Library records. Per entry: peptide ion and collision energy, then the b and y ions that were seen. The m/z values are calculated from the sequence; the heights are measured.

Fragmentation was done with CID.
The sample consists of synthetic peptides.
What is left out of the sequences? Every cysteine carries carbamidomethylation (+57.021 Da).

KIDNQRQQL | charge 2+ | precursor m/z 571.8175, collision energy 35
242.19; 11 [b2]
260.16; 2 [y2]
357.21; 31 [b3]
378.21; 3 [b6^2]
388.22; 3 [y3]
393.71; 2 [y6^2]
442.24; 16 [b7^2]
451.23; 17 [y7^2]
471.26; 8 [b4]
506.27; 36 [b8^2]
507.77; 12 [y8^2]
544.32; 30 [y4]
599.31; 4 [b5]
672.38; 15 [y5]
755.42; 17 [b6]
786.42; 83 [y6]
883.47; 14 [b7]
901.45; 100 [y7]
1014.53; 54 [y8]

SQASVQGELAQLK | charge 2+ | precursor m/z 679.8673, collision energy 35
216.10; 12 [b2]
260.20; 11 [y2]
287.14; 14 [b3]
374.17; 8 [b4]
379.72; 1 [y7^2]
388.26; 15 [y3]
443.75; 3 [y8^2]
459.29; 28 [y4]
473.24; 14 [b5]
493.29; 3 [y9^2]
536.80; 9 [y10^2]
572.38; 36 [y5]
601.29; 16 [b6]
636.35; 16 [y12^2]
658.32; 22 [b7]
701.42; 12 [y6]
758.44; 91 [y7]
787.36; 12 [b8]
886.50; 100 [y8]
900.44; 38 [b9]
971.48; 20 [b10]
985.57; 30 [y9]
1072.60; 45 [y10]
1099.54; 19 [b11]
1143.64; 58 [y11]
1212.62; 30 [b12]
1271.70; 5 [y12]

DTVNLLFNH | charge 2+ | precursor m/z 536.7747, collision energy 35
156.08; 3 [y1]
217.08; 10 [b2]
265.64; 2 [y4^2]
270.12; 18 [y2]
316.15; 6 [b3]
322.18; 3 [y5^2]
379.20; 1 [y6^2]
417.19; 100 [y3]
428.74; 20 [y7^2]
430.19; 15 [b4]
479.26; 7 [y8^2]
530.27; 88 [y4]
543.28; 15 [b5]
643.36; 25 [y5]
656.36; 52 [b6]
757.40; 57 [y6]
803.43; 8 [b7]
856.47; 23 [y7]
917.47; 2 [b8]

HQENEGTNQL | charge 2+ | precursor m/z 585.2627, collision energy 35
260.16; 16 [y2]
266.12; 12 [b2]
374.20; 16 [y3]
395.17; 6 [b3]
455.69; 18 [b8^2]
475.25; 10 [y4]
509.21; 6 [b4]
519.72; 100 [b9^2]
532.27; 29 [y5]
638.25; 31 [b5]
661.32; 4 [y6]
775.36; 6 [y7]
796.32; 22 [b7]
904.40; 2 [y8]
910.36; 20 [b8]
1038.42; 6 [b9]

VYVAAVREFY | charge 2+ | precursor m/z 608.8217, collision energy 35
182.08; 8 [y1]
263.14; 29 [b2]
329.15; 9 [y2]
362.21; 19 [b3]
433.24; 13 [b4]
444.75; 6 [b8^2]
458.19; 4 [y3]
477.76; 8 [y8^2]
504.28; 100 [b5]
518.28; 33 [b9^2]
559.29; 4 [y9^2]
614.29; 22 [y4]
713.36; 32 [y5]
759.45; 13 [b7]
784.40; 30 [y6]
855.44; 42 [y7]
888.49; 25 [b8]
954.50; 36 [y8]
1035.56; 41 [b9]

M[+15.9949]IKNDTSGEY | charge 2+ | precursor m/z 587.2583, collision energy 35
182.08; 6 [y1]
261.13; 4 [b2]
311.12; 1 [y2]
368.15; 3 [y3]
389.22; 2 [b3]
432.20; 3 [b8^2]
455.18; 4 [y4]
457.20; 1 [y8^2]
496.72; 100 [b9^2]
503.26; 1 [b4]
556.22; 7 [y5]
618.29; 3 [b5]
719.34; 7 [b6]
785.29; 2 [y7]
806.37; 9 [b7]
863.39; 7 [b8]
913.39; 7 [y8]
992.44; 19 [b9]

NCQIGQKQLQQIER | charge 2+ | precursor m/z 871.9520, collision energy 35
275.08; 7 [b2]
304.16; 4 [y2]
403.14; 24 [b3]
415.20; 2 [b7^2]
417.25; 10 [y3]
479.23; 3 [b8^2]
516.22; 12 [b4]
521.80; 1 [y8^2]
545.30; 19 [y4]
573.24; 5 [b5]
585.83; 2 [y9^2]
599.80; 2 [b10^2]
614.34; 4 [y10^2]
663.83; 2 [b11^2]
670.89; 12 [y11^2]
673.36; 35 [y5]
701.30; 7 [b6]
720.37; 1 [b12^2]
734.92; 13 [y12^2]
784.90; 5 [b13^2]
786.45; 47 [y6]
814.93; 32 [y13^2]
829.40; 10 [b7]
914.51; 61 [y7]
957.46; 13 [b8]
1042.60; 50 [y8]
1070.54; 12 [b9]
1170.66; 16 [y9]
1198.60; 10 [b10]
1227.68; 100 [y10]
1326.66; 6 [b11]
1340.76; 31 [y11]
1439.74; 4 [b12]
1468.82; 6 [y12]
1568.78; 14 [b13]

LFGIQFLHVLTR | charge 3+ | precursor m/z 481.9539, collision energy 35
261.16; 31 [b2]
313.19; 2 [y5^2]
318.18; 4 [b3]
431.27; 4 [b4]
443.27; 6 [y7^2]
507.30; 12 [y8^2]
563.84; 4 [y9^2]
592.35; 100 [y10^2]
625.38; 2 [y5]
665.89; 56 [y11^2]